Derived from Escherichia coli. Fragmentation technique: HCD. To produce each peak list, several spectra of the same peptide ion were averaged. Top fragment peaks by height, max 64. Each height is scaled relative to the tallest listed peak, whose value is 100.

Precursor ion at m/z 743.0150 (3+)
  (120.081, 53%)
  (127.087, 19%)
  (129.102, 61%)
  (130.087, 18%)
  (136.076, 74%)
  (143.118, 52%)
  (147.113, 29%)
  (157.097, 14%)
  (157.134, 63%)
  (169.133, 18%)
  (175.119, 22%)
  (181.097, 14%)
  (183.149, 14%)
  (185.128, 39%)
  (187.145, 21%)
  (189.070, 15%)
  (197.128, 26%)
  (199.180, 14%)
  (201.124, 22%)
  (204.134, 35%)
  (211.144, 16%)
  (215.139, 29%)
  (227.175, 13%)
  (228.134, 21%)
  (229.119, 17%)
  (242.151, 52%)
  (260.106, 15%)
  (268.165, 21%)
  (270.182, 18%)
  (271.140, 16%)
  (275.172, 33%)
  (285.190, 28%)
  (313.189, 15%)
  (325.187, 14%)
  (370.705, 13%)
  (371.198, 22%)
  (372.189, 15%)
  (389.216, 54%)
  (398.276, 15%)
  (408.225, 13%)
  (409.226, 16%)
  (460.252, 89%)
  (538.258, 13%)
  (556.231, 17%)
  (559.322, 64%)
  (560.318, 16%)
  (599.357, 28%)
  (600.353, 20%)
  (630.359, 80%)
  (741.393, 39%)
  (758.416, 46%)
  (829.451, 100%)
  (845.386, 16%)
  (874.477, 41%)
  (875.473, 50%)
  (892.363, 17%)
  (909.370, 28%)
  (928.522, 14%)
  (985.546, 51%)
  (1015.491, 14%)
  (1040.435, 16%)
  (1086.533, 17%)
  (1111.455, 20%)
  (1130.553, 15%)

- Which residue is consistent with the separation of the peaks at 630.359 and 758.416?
  Measured gap 128.057 versus residue mass 128.059: a match to glutamine (Q).

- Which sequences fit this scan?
  AIYC[Carbamidomethyl]ANDTMAMGVAQAVANAGK
Probability: 99%

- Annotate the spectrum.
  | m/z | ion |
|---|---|
| 829.451 | y9 |
| 460.252 | y5 |
| 630.359 | y7 |
| 136.076 | imm. Y |
| 559.322 | y6 |
| 157.134 | a2 |
| 129.102 | y1-18 |
| 389.216 | y4 |
| 242.151 | AVA internal |
| 985.546 | y11 |
| 758.416 | y8 |
| 185.128 | b2 |
| 741.393 | y8-17 |
| 204.134 | y2 |
| 275.172 | y3 |
| 147.113 | y1 |
| 909.370 | b8 |
| 371.198 | y8-17(2+) |
| 228.134 | GVA internal |
| 1111.455 | b10 |
| 130.087 | y1-17 |
| 892.363 | b8-17 |
| 271.140 | AQA internal |
| 560.318 | y6+i |
| 260.106 | AMG internal |
| 372.189 | y4-17 |
| 189.070 | MG internal |
| 157.097 | GV internal |
| 928.522 | y10 |

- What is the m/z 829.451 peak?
  That's y9 at m/z 829.451, in other words the last 9 residues (AQAVANAGK), charge 1+.